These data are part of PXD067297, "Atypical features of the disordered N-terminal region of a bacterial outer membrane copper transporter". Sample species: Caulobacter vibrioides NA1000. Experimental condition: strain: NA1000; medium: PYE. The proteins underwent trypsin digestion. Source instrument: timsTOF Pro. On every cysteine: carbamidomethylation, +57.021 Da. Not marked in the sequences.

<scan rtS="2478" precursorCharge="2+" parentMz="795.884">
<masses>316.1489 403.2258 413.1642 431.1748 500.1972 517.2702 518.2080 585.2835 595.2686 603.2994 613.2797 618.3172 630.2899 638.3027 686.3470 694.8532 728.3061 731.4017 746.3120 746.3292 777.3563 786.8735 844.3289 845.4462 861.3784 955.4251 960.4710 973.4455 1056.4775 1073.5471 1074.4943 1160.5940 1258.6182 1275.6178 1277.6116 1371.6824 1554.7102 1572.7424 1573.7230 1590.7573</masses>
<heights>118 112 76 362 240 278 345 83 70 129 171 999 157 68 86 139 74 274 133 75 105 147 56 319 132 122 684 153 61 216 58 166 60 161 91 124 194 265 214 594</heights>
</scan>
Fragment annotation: y5 at 618.3172 | y8 at 960.4710 | prec at 1590.7573 | b4 at 431.1748 | b5 at 518.2080 | y7 at 845.4462 | y4 at 517.2702 | y6 at 731.4017 | b5-18 at 500.1972 | y9 at 1073.5471 | b6-18 at 613.2797 | y10 at 1160.5940 | y11 at 1275.6178 | b9 at 973.4455 | prec-18(2+) at 786.8735 | y12(2+) at 694.8532 | b7 at 746.3120 | y12-17 at 1371.6824 | b9-18 at 955.4251 | b3 at 316.1489 | y3 at 403.2258 | y12-17(2+) at 686.3470 | b4-18 at 413.1642 | b7-18 at 728.3061 | y11(2+) at 638.3027 | b10-18 at 1056.4775 | b10 at 1074.4943
Interpretation: SDIDSLDNITNDLR
Reliability: 99%
Chemical formula: C64H107N19O28
Theoretical neutral mass: 1589.7533 Da
Matched intensity: 79%
Bond coverage: 10 of 13
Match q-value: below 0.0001
Protein match: TonB-dependent receptor (CCNA_03248, A0A0H3CB68)
Species: Caulobacter vibrioides
Neutral mass: 1589.753 Da
Residues whose order the peaks leave open: S1-D2, D12-R14